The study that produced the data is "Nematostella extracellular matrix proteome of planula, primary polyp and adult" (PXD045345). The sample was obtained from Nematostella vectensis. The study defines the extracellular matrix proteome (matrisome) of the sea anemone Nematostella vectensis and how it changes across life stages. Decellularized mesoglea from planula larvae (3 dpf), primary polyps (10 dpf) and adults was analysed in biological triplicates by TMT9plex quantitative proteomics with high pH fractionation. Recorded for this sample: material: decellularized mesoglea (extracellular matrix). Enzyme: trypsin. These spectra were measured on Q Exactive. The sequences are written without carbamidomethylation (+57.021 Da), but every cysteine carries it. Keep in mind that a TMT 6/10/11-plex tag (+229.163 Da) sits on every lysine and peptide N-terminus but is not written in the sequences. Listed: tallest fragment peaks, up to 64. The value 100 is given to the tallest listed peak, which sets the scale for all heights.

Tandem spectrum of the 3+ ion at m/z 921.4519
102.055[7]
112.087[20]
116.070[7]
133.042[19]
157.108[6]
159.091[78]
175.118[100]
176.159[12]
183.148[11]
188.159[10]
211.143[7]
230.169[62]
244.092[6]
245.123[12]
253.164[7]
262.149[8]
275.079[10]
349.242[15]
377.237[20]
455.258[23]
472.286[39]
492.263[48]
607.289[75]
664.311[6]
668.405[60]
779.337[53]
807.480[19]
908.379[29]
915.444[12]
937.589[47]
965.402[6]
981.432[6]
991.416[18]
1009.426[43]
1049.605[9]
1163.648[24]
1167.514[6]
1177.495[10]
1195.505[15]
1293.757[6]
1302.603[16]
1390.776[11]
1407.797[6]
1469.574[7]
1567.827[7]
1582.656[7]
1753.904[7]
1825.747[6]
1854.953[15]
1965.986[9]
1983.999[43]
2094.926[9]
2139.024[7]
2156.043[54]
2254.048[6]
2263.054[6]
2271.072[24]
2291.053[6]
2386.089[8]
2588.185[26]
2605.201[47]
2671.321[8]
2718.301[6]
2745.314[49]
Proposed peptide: FDDGDETWCNLNEIRPVPLSR, confident
Modifications: only the fixed ones; Calculated monoisotopic mass: 2761.3333 Da; Error: +0.2 ppm; Explained intensity: 86%; Cleavages seen: 16 of 20; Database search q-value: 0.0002; Organism: Nematostella vectensis; Neutral mass: 2761.334 Da; Stretches of unproven order: N12-E13, I14-R15, P16-V17, P18-L19
Matched peaks:
102.055,E immonium
112.087,R-17 immonium
133.042,C(cam) immonium
157.108,y1-18
159.091,W immonium
175.118,y1
183.148,PL-28 internal
211.143,PL internal
230.169,cleaved tag
244.092,NE internal
245.123,y2-17
262.149,y2
275.079,CN internal
349.242,a1
377.237,b1
455.258,y4-17
472.286,y4
492.263,b2
607.289,b3
664.311,b4
668.405,y6
779.337,b5
807.480,y7-17
908.379,b6
915.444,prec-18^3+
937.589,y8
981.432,a7
991.416,b7-18
1009.426,b7
1049.605,y9-17
1163.648,y10-17
1167.514,a8
1177.495,b8-18
1195.505,b8
1293.757,y11
1390.776,y12-17
1407.797,y12
1469.574,b10
1567.827,y13
1582.656,b11
1753.904,y14
1825.747,b13
1854.953,y15
1965.986,y16-18
1983.999,y16
2094.926,b15
2139.024,y18-17
2156.043,y18
2254.048,y19-17
2263.054,a17
2271.072,y19
2291.053,b17
2386.089,y20